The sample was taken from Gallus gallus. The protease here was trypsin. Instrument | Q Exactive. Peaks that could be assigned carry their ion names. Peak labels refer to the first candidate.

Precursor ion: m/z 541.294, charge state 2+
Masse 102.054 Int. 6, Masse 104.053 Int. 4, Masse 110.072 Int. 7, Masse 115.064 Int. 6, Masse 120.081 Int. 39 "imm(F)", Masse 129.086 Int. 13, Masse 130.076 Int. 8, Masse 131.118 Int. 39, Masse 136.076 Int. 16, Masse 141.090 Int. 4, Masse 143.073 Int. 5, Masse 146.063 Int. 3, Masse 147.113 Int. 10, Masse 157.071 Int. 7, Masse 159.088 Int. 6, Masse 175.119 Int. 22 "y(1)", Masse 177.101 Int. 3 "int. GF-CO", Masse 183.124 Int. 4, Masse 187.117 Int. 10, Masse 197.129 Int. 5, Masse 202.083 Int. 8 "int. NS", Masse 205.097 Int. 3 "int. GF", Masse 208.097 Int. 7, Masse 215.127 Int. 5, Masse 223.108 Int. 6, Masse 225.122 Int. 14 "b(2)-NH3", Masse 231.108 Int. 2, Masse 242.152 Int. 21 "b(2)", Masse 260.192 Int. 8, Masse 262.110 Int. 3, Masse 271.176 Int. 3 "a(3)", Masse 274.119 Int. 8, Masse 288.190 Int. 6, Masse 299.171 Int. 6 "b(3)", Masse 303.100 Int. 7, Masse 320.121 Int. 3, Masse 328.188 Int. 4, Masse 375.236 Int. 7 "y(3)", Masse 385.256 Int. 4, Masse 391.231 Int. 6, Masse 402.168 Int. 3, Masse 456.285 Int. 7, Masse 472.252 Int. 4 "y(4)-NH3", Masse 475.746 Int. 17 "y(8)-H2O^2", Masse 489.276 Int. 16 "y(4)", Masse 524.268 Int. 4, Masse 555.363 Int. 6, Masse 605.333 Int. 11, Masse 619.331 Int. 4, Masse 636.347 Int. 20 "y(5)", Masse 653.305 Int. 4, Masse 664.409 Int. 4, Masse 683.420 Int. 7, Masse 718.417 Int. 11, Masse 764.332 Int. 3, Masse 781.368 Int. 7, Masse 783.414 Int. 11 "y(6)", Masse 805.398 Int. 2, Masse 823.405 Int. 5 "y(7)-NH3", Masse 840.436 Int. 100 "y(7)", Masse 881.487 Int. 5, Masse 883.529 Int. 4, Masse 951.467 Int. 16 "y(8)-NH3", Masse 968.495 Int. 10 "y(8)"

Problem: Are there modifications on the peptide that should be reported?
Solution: No modifications to list.

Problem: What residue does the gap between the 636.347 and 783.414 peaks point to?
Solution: The peaks are 147.067 apart, matching phenylalanine (F) with residue mass 147.068.

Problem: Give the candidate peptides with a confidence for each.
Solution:
* LQGFFNSLR, confident, 99%

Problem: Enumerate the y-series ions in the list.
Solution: y1, y3, y4, y5, y6, y7 and y8.

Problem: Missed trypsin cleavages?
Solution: There are none.

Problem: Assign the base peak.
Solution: Identity of m/z 840.436: y(7) - the last 7 residues (GFFNSLR), charge 1+.

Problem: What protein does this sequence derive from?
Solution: Dehydrogenase/reductase 7 (DHRS7, A0A8V0Z0D4), residues 211 to 219.